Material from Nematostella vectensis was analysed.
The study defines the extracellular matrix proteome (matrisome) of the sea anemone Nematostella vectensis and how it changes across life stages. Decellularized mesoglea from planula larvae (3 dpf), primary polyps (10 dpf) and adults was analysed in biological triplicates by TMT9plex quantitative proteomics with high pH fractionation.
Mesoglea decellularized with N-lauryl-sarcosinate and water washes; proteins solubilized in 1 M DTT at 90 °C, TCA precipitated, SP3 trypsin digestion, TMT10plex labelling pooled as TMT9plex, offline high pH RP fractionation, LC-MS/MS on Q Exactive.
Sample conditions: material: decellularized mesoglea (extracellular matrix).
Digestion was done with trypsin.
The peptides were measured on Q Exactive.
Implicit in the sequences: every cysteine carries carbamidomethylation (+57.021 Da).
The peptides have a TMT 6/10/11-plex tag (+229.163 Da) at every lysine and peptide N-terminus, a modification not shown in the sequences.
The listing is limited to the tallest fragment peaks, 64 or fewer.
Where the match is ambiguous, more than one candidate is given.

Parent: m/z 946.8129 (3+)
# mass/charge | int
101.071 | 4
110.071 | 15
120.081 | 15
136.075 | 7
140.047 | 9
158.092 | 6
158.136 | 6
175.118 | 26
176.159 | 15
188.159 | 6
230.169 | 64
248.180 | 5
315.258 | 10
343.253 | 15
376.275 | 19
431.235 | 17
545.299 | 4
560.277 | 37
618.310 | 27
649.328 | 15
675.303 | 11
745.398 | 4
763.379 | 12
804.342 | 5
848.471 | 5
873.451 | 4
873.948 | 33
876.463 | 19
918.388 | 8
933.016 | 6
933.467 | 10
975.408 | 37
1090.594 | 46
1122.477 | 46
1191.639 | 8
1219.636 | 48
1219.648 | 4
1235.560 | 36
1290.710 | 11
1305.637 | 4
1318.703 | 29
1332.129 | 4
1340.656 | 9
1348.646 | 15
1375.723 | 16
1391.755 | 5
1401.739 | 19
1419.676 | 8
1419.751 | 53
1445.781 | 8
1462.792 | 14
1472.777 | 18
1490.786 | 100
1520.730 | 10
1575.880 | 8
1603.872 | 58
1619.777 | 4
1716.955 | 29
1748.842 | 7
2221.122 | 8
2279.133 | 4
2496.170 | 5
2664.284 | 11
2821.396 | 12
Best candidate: ICDKDEVTAILFGNEDEQGAR
Chance of being right: 0.99
Share of listed intensity explained: 76%
Cleavages seen: 16 of 20
Protein match: RZ-type domain-containing protein (NEMVEDRAFT_v1g139805, A7T022)
Protein positions: 1387-1407
Species: Nematostella vectensis
Assignments: b9 (1490.786), tag ion (230.169), b10 (1603.872), b8 (1419.751), b6 (1219.636), b5 (1090.594), y10 (1122.477), y5 (560.277), y9 (975.408), y11 (1235.560), b11 (1716.955), b7 (1318.703), b3 (618.310), y1 (175.118), b8-H2O (1401.739), b9-H2O (1472.777), y4 (431.235), Imm-F (120.081), y12 (1348.646), b1 (343.253), a9 (1462.792), y6 (675.303), a7 (1290.710), a1 (315.258), y14 (1520.730), a6 (1191.639), y8 (918.388), y13 (1419.676), a10 (1575.880), y18 (2221.122), y16 (1748.842), y1-NH3 (158.092), y20 (2496.170), y7 (804.342), a8 (1391.755), Imm-Q (101.071)